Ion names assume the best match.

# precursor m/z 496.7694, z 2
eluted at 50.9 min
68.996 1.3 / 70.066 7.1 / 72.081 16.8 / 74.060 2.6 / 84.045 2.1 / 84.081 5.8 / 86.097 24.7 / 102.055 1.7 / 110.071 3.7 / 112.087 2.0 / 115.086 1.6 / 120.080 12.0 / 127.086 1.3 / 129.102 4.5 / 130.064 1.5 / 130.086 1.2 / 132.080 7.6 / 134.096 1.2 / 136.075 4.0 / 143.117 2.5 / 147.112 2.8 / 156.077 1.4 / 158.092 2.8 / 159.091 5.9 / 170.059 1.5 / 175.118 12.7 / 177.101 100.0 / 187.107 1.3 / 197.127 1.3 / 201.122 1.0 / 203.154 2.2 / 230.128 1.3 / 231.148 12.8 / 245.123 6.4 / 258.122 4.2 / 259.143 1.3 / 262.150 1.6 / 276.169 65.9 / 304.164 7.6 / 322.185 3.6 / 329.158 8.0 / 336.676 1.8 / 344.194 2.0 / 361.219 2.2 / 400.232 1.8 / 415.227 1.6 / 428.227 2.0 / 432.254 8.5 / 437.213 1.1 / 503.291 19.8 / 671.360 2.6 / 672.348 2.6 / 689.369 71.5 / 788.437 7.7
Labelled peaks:
y1	175.118
y2	262.150
y3	361.219
y4	432.254
y5	503.291
y6	689.369
y7	788.437
b2	304.164
y1-NH3	158.092
y2-NH3	245.123
y3-NH3	344.194
y4-NH3	415.227
y6-H2O	671.360
y6-NH3	672.348
y6-NH3²⁺	336.676
a1	177.101
a2	276.169
int(VS)	187.107
int(WA-CO)	230.128
int(WA)	258.122
int(WAA)	329.158
int(VWAA)	428.227
V immonium	72.081
R-NH3 immonium	112.087
F immonium	120.080
W immonium	159.091
Sequences that fit:
- [Carbamidomethyl]-FVWAAVSR [0.85]
PTMs: carbamidomethylation on the N-terminus
Formula: C47H69N13O11
Monoisotopic mass: 991.5240 Da
Explained intensity: 78%
Protein: Iron starvation induced protein (ISIP1, B7GA90)
Location: 94-101
Taxon: Phaeodactylum tricornutum
Precursor neutral mass: 991.524 Da
Order taken from the database: none

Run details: Species sampled: Phaeodactylum tricornutum. Digest: trypsin. Spectra from Q Exactive Plus.